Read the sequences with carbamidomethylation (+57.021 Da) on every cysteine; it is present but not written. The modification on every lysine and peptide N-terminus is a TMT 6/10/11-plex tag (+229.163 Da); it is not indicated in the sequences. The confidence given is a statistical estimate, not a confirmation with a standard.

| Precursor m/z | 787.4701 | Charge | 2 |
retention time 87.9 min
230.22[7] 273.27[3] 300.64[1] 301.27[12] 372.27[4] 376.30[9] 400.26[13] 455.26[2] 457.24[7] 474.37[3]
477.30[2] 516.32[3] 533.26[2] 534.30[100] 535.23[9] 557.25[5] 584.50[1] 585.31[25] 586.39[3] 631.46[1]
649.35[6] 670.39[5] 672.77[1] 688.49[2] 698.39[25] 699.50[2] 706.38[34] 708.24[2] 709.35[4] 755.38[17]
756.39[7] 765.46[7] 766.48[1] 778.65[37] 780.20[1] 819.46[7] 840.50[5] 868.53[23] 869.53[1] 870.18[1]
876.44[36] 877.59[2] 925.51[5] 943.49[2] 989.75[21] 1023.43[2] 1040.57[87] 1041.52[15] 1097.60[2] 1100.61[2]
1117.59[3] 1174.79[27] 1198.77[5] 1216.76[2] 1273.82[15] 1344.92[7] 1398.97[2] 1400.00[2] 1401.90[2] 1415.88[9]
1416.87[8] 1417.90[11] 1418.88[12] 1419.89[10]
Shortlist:
1) AVGQLGIGDGTK 0.99
Modified residues: only the fixed ones
Chemical formula: C63[13C]8H122N16[15N]2O21
Error: +1.0 ppm
Matched intensity: 85%
From protein: Sulfurtransferase (PAPYR_10709, A0ABQ8U5C7)
Position in protein: 226-237
Residues whose order the peaks leave open: none
Annotated peaks: 376.30 -> y1, 477.30 -> y2, 534.30 -> y3, 649.35 -> y4, 706.38 -> y5, 819.46 -> y6, 876.44 -> y7, 989.75 -> y8, 1117.59 -> y9, 1174.79 -> y10, 1273.82 -> y11, 301.27 -> b1, 400.26 -> b2, 457.24 -> b3, 585.31 -> b4, 698.39 -> b5, 755.38 -> b6, 868.53 -> b7, 925.51 -> b8, 1040.57 -> b9, 1097.60 -> b10, 1198.77 -> b11, 516.32 -> y3-H2O, 1100.61 -> y9-NH3, 273.27 -> a1, 372.27 -> a2, 557.25 -> a4, 670.39 -> a5, 840.50 -> a7, 778.65 -> precursor-H2O^2, 535.23 -> y3 13C, 586.39 -> b4 13C, 699.50 -> b5 13C, 756.39 -> b6 13C, 869.53 -> b7 13C, 877.59 -> y7 13C, 1041.52 -> b9 13C

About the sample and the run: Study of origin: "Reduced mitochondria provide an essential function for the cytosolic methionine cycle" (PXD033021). The sample derives from Paratrimastix pyriformis. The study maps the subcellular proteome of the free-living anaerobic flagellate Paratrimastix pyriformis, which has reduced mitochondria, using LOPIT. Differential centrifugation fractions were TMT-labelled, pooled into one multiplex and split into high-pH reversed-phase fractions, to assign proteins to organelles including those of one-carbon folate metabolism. The sample: material: cells; tmt channels: differential centrifugation subcellular fractions (LOPIT). The protease used was trypsin. The measurements used Orbitrap Fusion as the mass spectrometer and CID for fragmentation. Fragment tolerance: 0.5 m/z.